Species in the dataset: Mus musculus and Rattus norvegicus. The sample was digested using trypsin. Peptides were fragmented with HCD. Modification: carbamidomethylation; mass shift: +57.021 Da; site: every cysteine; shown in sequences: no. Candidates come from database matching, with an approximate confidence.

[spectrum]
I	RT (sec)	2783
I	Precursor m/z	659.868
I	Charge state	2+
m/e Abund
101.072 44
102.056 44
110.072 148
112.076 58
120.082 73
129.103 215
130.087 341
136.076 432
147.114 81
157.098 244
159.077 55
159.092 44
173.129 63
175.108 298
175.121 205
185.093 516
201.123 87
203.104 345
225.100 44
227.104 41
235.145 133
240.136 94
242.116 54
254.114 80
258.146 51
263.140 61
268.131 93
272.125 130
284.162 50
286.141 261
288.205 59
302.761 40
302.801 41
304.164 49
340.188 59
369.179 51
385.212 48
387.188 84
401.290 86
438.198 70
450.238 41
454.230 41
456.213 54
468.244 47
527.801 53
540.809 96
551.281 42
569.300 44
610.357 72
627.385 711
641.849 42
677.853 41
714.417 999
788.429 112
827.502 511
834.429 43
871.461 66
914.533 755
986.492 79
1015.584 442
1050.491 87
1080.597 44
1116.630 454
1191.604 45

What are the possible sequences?
TTTTSLSPELIR - high

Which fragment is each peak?
y(1) at 175.121, y(2) at 288.205, y(3) at 401.290, y(5) at 627.385, y(6) at 714.417, y(7) at 827.502, y(8) at 914.533, y(9) at 1015.584, y(10) at 1116.630, b(2) at 203.104, y(5)-NH3 at 610.357, b(2)-H2O at 185.093, b(3)-H2O at 286.141, b(4)-H2O at 387.188, a(2) at 175.108, int SL-CO at 173.129, int SL at 201.123, int PE at 227.104, int PEL at 340.188, int SLSP at 385.212, imm(E) at 102.056

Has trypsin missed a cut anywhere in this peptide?
None present.

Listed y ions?
y1, y2, y3, y5, y6, y7, y8, y9 and y10.

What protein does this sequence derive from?
Neurexin-3 (Nrxn3, Q6P9K9, Mus musculus), residues 1400 to 1411 (shared; other genes: 2).

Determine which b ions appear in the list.
b2.